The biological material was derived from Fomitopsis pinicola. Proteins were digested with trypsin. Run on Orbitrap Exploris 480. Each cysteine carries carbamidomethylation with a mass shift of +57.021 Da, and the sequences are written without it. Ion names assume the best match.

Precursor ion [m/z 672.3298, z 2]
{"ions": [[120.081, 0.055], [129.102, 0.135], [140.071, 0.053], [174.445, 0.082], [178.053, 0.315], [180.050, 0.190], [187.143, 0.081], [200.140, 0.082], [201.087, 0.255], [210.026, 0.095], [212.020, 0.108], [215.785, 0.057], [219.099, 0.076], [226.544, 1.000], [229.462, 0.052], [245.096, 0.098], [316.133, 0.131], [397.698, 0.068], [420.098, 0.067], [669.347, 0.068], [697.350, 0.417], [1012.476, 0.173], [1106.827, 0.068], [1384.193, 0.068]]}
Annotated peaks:
- y2 +EA, 219.099
- b2 +KA, 200.140
- b7, 697.350
- b10 +PM[Oxidation]A, 1012.476
- y2-H2O, 201.087
- int. PM[Oxidation]A, 316.133
Top candidate: KAGDEPVPM[Oxidation]AIEA
ID confidence: highly likely
Close rivals: none found
Calculated monoisotopic mass: 1342.6439 Da | Error: +0.9 ppm | Intensity explained: 30% | Bond coverage: 4 of 12 | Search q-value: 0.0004 | Source protein: Proteasome subunit beta (FOMPIDRAFT_1022687, S8EE17) | Protein positions: 229-241 | Precursor neutral mass: 1342.645 Da | Order not fixed by the main ion series: K1-A2, G3-V7, P8-A10, E12-A13